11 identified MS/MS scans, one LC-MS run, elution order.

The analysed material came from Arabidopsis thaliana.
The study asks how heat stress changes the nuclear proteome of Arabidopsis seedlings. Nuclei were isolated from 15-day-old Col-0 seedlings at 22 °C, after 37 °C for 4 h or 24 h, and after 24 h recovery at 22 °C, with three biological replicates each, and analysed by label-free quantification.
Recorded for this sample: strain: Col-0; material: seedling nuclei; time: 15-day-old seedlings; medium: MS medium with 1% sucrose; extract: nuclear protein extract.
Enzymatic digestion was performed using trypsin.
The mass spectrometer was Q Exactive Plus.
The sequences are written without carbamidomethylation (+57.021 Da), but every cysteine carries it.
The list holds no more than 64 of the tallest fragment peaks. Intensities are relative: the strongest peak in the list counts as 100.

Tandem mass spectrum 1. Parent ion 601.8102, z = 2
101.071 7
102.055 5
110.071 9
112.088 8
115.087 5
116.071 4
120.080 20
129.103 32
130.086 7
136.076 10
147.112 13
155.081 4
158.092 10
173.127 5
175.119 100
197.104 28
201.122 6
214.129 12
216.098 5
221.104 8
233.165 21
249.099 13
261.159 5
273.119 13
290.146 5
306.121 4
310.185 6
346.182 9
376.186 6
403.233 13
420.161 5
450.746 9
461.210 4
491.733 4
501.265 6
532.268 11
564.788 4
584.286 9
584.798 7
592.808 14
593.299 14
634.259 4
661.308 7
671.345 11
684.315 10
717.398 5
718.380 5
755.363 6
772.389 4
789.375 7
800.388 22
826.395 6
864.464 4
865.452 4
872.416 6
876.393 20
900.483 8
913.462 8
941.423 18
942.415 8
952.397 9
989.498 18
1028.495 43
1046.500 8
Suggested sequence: GRLSQEEIDR
Est. probability: 0.99
Also possible: none close
Elemental formula: C48H83N17O19
Calculated monoisotopic mass: 1201.6051 Da
Bonds covered: 8 of 9
Measured neutral mass: 1201.606 Da
Ions assigned:
175.119 → y1+
290.146 → y2+
403.233 → y3+
532.268 → y4+
661.308 → y5+
789.375 → y6+
876.393 → y7+
989.498 → y8+
214.129 → b2+
671.345 → b6+
800.388 → b7+
913.462 → b8+
1028.495 → b9+
158.092 → y1-NH3+
273.119 → y2-NH3+
564.788 → y9-NH3++
197.104 → b2-NH3+
310.185 → b3-NH3+
772.389 → a7+
592.808 → parent-H2O++
593.299 → parent-NH3++
173.127 → int(LS-CO)
201.122 → int(LS)
216.098 → int(SQ)
101.071 → imm Q
102.055 → imm E
112.088 → imm R-NH3

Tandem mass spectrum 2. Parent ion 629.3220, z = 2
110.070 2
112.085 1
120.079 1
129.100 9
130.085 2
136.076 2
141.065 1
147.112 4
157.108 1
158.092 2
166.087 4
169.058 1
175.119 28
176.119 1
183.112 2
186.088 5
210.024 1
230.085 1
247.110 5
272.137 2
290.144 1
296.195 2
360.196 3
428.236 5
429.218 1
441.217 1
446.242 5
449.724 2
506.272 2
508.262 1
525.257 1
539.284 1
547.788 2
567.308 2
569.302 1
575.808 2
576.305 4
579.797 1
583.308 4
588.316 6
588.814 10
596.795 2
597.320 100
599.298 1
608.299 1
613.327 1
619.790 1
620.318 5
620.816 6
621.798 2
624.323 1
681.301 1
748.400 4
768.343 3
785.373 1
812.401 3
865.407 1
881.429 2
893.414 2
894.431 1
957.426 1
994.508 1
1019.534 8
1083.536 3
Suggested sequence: VM(+15.99)ILSHDRDR
Est. probability: 0.99
Also possible: none close
Elemental formula: C51H88N18O17S
Calculated monoisotopic mass: 1256.6296 Da
Bonds covered: 7 of 9
Measured neutral mass: 1256.629 Da
Ions assigned:
175.119 → y1+
290.144 → y2+
446.242 → y3+
785.373 → y6+
449.724 → y7++
506.272 → y8++
579.797 → y9++
247.110 → b2+
360.196 → b3+
812.401 → b7+
1083.536 → b9+
157.108 → y1-H2O+
158.092 → y1-NH3+
272.137 → y2-H2O+
428.236 → y3-H2O+
429.218 → y3-NH3+
681.301 → y5-NH3+
768.343 → y6-NH3+
881.429 → y7-NH3+
441.217 → y7-NH3++
994.508 → y8-NH3+
547.788 → y9-CH4SO++
183.112 → b2-CH4SO+
296.195 → b3-CH4SO+
748.400 → b7-CH4SO+
1019.534 → b9-CH4SO+
597.320 → parent-CH4SO++
620.318 → parent-H2O++
620.816 → parent-NH3++
110.070 → imm H

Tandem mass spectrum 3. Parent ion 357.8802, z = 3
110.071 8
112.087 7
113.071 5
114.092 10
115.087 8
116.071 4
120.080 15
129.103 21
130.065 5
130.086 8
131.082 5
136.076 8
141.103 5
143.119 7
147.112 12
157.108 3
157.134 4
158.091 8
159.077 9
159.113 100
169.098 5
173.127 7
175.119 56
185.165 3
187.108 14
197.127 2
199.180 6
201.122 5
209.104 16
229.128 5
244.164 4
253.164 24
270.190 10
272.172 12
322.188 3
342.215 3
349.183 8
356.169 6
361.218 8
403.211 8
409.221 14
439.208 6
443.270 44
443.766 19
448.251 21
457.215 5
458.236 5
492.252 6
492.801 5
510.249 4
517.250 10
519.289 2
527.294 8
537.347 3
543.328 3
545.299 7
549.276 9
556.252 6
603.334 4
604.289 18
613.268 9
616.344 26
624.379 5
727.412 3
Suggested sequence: SVLRPAVSSR
Est. probability: 0.99
Also possible: none close
Elemental formula: C45H82N16O14
Calculated monoisotopic mass: 1070.6196 Da
Bonds covered: 7 of 9
Measured neutral mass: 1070.619 Da
Ions assigned:
175.119 → y1+
349.183 → y3+
448.251 → y4+
519.289 → y5+
616.344 → y6+
443.270 → y8++
492.801 → y9++
187.108 → b2+
624.379 → b6+
157.108 → y1-H2O+
158.091 → y1-NH3+
169.098 → b2-H2O+
159.113 → a2+
112.087 → imm R-NH3

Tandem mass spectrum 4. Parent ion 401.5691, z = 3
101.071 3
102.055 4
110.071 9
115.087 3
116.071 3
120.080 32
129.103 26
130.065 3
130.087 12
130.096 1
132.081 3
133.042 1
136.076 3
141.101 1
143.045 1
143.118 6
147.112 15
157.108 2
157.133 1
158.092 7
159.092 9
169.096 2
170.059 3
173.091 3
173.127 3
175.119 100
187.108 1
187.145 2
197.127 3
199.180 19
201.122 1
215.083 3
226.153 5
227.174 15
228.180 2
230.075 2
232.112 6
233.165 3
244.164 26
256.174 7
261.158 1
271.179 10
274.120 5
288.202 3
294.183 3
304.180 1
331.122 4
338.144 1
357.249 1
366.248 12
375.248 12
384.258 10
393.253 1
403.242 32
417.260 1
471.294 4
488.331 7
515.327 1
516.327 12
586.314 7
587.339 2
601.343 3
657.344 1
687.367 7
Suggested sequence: RVFITDNLPK
Est. probability: 0.99
Also possible: none close
Elemental formula: C55H91N15O15
Calculated monoisotopic mass: 1201.6819 Da
Bonds covered: 8 of 9
Measured neutral mass: 1201.685 Da
Ions assigned:
147.112 → y1+
244.164 → y2+
357.249 → y3+
471.294 → y4+
586.314 → y5+
687.367 → y6+
256.174 → b2+
403.242 → b3+
516.327 → b4+
129.103 → y1-H2O+
130.087 → y1-NH3+
226.153 → y2-H2O+
120.080 → b2-NH3++
228.180 → a2+
375.248 → a3+
488.331 → a4+
331.122 → int(TDN)

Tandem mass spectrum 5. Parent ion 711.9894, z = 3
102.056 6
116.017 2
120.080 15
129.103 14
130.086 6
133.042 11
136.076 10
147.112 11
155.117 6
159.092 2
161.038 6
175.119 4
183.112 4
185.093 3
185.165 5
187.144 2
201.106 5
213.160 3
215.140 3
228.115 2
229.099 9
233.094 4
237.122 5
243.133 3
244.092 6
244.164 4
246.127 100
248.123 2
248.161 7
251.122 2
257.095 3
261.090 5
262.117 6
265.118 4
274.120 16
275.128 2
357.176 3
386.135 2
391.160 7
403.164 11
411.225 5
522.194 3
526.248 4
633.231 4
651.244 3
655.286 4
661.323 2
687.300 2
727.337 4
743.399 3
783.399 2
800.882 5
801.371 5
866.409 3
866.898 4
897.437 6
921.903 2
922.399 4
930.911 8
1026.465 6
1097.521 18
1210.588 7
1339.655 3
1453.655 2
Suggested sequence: CIEMFNEIAENKEDYTK
Est. probability: 0.99
Also possible: none close
Elemental formula: C91H140N22O33S2
Calculated monoisotopic mass: 2132.9395 Da
Bonds covered: 15 of 16
Measured neutral mass: 2132.946 Da
Ions assigned:
147.112 → y1+
248.161 → y2+
411.225 → y3+
526.248 → y4+
655.286 → y5+
783.399 → y6+
897.437 → y7+
1026.465 → y8+
1097.521 → y9+
1210.588 → y10+
1339.655 → y11+
1453.655 → y12+
727.337 → y12++
800.882 → y13++
866.409 → y14++
930.911 → y15++
274.120 → b2+
403.164 → b3+
129.103 → y1-H2O+
130.086 → y1-NH3+
661.323 → y11-H2O++
921.903 → y15-H2O++
922.399 → y15-NH3++
133.042 → a1+
246.127 → a2+
215.140 → int(IE-CO)
233.094 → int(EM-CO)
237.122 → int(YT-CO)
243.133 → int(IE)
244.092 → int(NE)
261.090 → int(EM)
262.117 → int(FN)
265.118 → int(YT)
357.176 → int(NEI)
391.160 → int(FNE)
102.056 → imm E
120.080 → imm F
136.076 → imm Y

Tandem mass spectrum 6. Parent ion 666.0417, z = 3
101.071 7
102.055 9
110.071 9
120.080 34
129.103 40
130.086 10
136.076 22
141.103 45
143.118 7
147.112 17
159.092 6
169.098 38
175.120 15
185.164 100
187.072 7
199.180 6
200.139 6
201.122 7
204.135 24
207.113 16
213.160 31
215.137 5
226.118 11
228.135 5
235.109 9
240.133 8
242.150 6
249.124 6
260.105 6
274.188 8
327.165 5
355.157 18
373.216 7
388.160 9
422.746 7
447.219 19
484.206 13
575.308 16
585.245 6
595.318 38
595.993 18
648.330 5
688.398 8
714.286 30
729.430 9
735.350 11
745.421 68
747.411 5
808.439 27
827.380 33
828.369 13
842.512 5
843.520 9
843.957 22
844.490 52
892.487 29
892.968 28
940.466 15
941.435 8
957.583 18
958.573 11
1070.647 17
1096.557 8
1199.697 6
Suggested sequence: LVPAGEETELLVGLKNEGK
Est. probability: 0.99
Also possible: none close
Elemental formula: C88H150N22O30
Calculated monoisotopic mass: 1995.0888 Da
Bonds covered: 13 of 18
Measured neutral mass: 1995.103 Da
Ions assigned:
147.112 → y1+
204.135 → y2+
447.219 → y4+
575.308 → y5+
688.398 → y6+
745.421 → y7+
373.216 → y7++
844.490 → y8+
422.746 → y8++
957.583 → y9+
1070.647 → y10+
1199.697 → y11+
808.439 → y15++
843.957 → y16++
892.487 → y17++
595.318 → y17+++
213.160 → b2+
129.103 → y1-H2O+
130.086 → y1-NH3+
185.164 → a2+
141.103 → int(PA-CO)
169.098 → int(PA)
187.072 → int(GE)
226.118 → int(PAG)
484.206 → int(PAGEE)
102.055 → imm E

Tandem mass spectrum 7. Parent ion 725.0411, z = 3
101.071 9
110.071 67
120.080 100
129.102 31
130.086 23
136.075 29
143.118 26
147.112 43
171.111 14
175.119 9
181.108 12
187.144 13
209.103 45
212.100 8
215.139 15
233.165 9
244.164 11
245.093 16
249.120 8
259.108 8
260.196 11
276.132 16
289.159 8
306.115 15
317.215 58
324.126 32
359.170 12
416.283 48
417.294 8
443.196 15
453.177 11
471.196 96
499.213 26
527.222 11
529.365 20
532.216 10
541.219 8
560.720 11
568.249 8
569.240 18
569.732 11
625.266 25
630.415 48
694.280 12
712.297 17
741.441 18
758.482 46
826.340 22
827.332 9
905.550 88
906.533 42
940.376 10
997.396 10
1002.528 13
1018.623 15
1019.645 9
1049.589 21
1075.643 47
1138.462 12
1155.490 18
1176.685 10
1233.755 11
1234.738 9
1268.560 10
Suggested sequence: HADFPGSNNGTGLFQTIVGLK
Est. probability: 0.99
Also possible: none close
Elemental formula: C97H149N27O30
Calculated monoisotopic mass: 2172.0964 Da
Bonds covered: 19 of 20
Measured neutral mass: 2172.101 Da
Ions assigned:
147.112 → y1+
260.196 → y2+
317.215 → y3+
416.283 → y4+
529.365 → y5+
630.415 → y6+
758.482 → y7+
905.550 → y8+
1018.623 → y9+
1075.643 → y10+
1176.685 → y11+
209.103 → b2+
324.126 → b3+
471.196 → b4+
568.249 → b5+
625.266 → b6+
712.297 → b7+
826.340 → b8+
940.376 → b9+
997.396 → b10+
499.213 → b10++
1155.490 → b12+
1268.560 → b13+
129.102 → y1-H2O+
130.086 → y1-NH3+
741.441 → y7-NH3+
306.115 → b3-H2O+
453.177 → b4-H2O+
694.280 → b7-H2O+
541.219 → b11-NH3++
1138.462 → b12-NH3+
569.240 → b12-H2O++
569.732 → b12-NH3++
181.108 → a2+
143.118 → int(GL-CO)
171.111 → int(GL)
187.144 → int(TI-CO)
215.139 → int(TI)
276.132 → int(FQ)
101.071 → imm Q
110.071 → imm H
120.080 → imm F

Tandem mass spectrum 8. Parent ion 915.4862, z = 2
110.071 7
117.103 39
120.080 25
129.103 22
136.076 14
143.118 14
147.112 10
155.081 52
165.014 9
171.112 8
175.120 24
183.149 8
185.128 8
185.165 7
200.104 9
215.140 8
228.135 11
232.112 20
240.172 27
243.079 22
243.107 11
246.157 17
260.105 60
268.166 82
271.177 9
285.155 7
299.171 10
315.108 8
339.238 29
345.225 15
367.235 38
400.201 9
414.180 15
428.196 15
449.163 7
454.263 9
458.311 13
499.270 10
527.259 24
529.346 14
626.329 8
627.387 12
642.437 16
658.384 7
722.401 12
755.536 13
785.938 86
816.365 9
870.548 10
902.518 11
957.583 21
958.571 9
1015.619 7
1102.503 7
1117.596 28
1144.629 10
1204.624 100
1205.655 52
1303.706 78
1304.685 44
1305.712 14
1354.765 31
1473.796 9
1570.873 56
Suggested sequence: VCPGIVSCSDILALVAR
Est. probability: 0.99
Also possible: none close
Elemental formula: C78H136N22O24S2
Calculated monoisotopic mass: 1828.9539 Da
Bonds covered: 14 of 16
Measured neutral mass: 1828.958 Da
Ions assigned:
175.120 → y1+
246.157 → y2+
345.225 → y3+
458.311 → y4+
529.346 → y5+
642.437 → y6+
870.548 → y8+
957.583 → y9+
1117.596 → y10+
1204.624 → y11+
1303.706 → y12+
1473.796 → y14+
1570.873 → y15+
785.938 → y15++
260.105 → b2+
414.180 → b4+
527.259 → b5+
626.329 → b6+
232.112 → a2+
499.270 → a5+
143.118 → int(GI-CO)
155.081 → int(PG)
171.112 → int(GI)
185.128 → int(LA)
268.166 → int(PGI)
367.235 → int(PGIV)
428.196 → int(CPGI)

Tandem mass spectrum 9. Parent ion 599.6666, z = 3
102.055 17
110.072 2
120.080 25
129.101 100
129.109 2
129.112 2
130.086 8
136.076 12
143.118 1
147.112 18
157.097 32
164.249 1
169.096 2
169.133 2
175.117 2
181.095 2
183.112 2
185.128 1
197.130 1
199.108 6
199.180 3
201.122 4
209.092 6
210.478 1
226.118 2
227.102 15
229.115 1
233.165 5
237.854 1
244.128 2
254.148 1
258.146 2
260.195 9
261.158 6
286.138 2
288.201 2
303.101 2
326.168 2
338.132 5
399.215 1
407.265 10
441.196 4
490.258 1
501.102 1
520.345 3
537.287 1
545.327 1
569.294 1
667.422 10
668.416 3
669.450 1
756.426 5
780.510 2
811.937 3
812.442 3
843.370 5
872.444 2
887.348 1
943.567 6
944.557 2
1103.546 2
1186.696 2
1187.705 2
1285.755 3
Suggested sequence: GVEPEVDKYLFLFLK
Est. probability: 0.99
Also possible: none close
Elemental formula: C88H133N17O23
Calculated monoisotopic mass: 1795.9760 Da
Bonds covered: 11 of 14
Measured neutral mass: 1795.978 Da
Ions assigned:
147.112 → y1+
260.195 → y2+
407.265 → y3+
520.345 → y4+
667.422 → y5+
780.510 → y6+
943.567 → y7+
1186.696 → y9+
1285.755 → y10+
756.426 → y12++
157.097 → b2+
286.138 → b3+
130.086 → y1-NH3+
811.937 → y13-H2O++
812.442 → y13-NH3++
129.101 → a2+
258.146 → a3+
199.108 → int(EP-CO)
209.092 → int(EP-H2O)
227.102 → int(EP)
233.165 → int(LF-CO)
244.128 → int(DK)
261.158 → int(LF)
326.168 → int(VEP)
441.196 → int(PEVD)
569.294 → int(PEVDK)
102.055 → imm E
120.080 → imm F
136.076 → imm Y
1187.705 → y9+ isotope

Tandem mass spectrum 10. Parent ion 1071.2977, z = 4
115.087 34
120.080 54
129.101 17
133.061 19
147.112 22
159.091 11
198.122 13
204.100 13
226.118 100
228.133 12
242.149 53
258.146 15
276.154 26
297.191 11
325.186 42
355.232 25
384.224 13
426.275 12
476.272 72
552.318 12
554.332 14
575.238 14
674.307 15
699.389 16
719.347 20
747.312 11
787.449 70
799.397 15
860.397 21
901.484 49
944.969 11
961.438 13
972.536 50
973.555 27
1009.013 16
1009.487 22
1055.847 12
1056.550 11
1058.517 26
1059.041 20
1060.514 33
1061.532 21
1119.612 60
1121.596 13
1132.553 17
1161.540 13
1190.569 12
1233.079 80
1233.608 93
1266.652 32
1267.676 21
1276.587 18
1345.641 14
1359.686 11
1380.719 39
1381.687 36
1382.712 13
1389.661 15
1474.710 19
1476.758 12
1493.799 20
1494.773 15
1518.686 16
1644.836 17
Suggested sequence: RNDTMELTVTDIEKLEQVFSDPQVLNFFANPTITVEK
Est. probability: 0.99
Also possible: none close
Elemental formula: C190H301N47O63S
Calculated monoisotopic mass: 4281.1515 Da
Bonds covered: 23 of 36
Measured neutral mass: 4281.162 Da
Ions assigned:
147.112 → y1+
276.154 → y2+
476.272 → y4+
787.449 → y7+
901.484 → y8+
972.536 → y9+
1119.612 → y10+
1266.652 → y11+
1380.719 → y12+
1493.799 → y13+
1382.712 → y24++
747.312 → b6+
860.397 → b7+
961.438 → b8+
1060.514 → b9+
1161.540 → b10+
1276.587 → b11+
1389.661 → b12+
1518.686 → b13+
944.969 → b16++
1009.013 → b17++
1058.517 → b18++
1233.079 → b21++
1345.641 → b23++
129.101 → y1-H2O+
258.146 → y2-H2O+
1476.758 → y13-NH3+
1494.773 → y26-H2O++
198.122 → int(PQ-CO)
226.118 → int(PQ)
228.133 → int(QV)
325.186 → int(PQV)
120.080 → imm F

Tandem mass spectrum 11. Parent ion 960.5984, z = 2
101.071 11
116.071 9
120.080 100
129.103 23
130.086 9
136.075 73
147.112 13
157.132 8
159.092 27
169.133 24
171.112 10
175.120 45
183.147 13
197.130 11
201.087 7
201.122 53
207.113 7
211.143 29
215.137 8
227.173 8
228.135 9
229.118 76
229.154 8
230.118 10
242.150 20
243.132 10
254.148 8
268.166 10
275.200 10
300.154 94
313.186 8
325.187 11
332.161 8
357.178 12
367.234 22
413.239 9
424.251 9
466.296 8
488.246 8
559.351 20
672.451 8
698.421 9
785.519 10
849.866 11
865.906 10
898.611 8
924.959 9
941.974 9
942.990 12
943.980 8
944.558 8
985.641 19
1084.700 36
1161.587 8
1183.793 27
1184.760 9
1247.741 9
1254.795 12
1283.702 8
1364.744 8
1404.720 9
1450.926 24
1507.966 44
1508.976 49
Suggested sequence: DIAIGPVAVVSLLLGTLLR
Est. probability: 0.99
Also possible: none close
Elemental formula: C89H158N22O24
Calculated monoisotopic mass: 1919.1819 Da
Bonds covered: 13 of 18
Measured neutral mass: 1919.182 Da
Ions assigned:
175.120 → y1+
559.351 → y5+
672.451 → y6+
785.519 → y7+
898.611 → y8+
985.641 → y9+
1084.700 → y10+
1183.793 → y11+
1254.795 → y12+
1450.926 → y14+
1507.966 → y15+
229.118 → b2+
300.154 → b3+
413.239 → b4+
201.122 → a2+
242.150 → int(AIG)
254.148 → int(GPV)
268.166 → int(IGP)
325.187 → int(GPVA)
367.234 → int(IGPV)
230.118 → b2+ isotope
1508.976 → y15+ isotope